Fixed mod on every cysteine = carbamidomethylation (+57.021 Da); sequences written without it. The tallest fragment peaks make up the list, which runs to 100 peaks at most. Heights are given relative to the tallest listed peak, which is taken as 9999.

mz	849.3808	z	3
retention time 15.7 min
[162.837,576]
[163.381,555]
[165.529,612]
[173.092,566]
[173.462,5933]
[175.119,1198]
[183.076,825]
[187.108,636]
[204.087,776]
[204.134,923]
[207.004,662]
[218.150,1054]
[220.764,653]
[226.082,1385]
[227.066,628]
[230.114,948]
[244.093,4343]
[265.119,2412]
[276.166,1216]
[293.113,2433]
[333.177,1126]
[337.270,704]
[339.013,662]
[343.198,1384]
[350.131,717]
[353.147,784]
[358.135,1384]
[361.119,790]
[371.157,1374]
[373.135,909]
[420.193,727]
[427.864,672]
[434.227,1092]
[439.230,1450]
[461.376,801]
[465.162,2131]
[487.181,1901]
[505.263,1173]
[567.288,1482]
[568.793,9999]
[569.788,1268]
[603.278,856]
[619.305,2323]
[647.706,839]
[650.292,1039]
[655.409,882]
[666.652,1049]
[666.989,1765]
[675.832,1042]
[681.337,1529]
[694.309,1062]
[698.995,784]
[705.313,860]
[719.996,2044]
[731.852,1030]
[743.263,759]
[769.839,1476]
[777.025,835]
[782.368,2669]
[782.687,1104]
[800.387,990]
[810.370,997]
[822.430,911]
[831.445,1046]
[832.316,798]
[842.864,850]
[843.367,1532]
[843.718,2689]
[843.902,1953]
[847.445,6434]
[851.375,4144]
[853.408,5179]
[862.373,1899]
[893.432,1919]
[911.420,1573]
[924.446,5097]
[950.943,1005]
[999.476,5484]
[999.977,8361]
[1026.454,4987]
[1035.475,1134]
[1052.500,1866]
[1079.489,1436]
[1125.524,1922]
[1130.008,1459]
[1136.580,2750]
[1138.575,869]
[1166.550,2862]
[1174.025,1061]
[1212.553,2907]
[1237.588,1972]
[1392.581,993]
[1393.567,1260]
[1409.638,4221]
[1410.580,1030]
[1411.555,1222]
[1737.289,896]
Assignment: EASTCPDVSHNPDPCSLNPHRR
Probability: 0.90
Next best: none found
Molecular formula: C102H160N36O37S2
Calculated mass: 2545.1187 Da
Precursor mass error: +0.8 ppm
Matched intensity: 29%
Backbone bonds with an ion: 11 of 21
Order taken from the database: E1-A2, N11-D13, P14-R21
Assigned peaks: 173.092 a2; 175.119 y1; 183.076 b2-H2O; 371.157 b4-H2O; 505.263 internal NPHR; 568.793 y9²⁺; 650.292 internal PDVSHN; 731.852 y12²⁺; 743.263 b7-H2O; 782.687 y20³⁺; 800.387 y13²⁺; 843.367 precursor-H2O³⁺; 843.718 precursor-NH3³⁺; 843.902 y14²⁺; 893.432 y15²⁺; 950.943 y16²⁺; 999.476 y17²⁺; 999.977 y17²⁺ isotope; 1079.489 y18²⁺; 1130.008 y19²⁺; 1136.580 y9; 1410.580 b13

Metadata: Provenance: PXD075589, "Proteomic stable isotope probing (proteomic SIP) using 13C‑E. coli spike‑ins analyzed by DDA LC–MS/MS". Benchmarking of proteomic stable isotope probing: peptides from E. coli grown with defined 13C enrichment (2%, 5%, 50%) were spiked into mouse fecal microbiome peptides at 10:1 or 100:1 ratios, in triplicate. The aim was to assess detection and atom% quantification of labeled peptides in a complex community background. Sample conditions: organism: mouse gut microbiome with Escherichia coli spike-in; material: feces peptides spiked with E. coli peptides; treatment: 13C-labeled E. coli peptide spike-in; dose: 2 atom% 13C. Proteins were digested with trypsin. Acquisition: HCD on Orbitrap Fusion.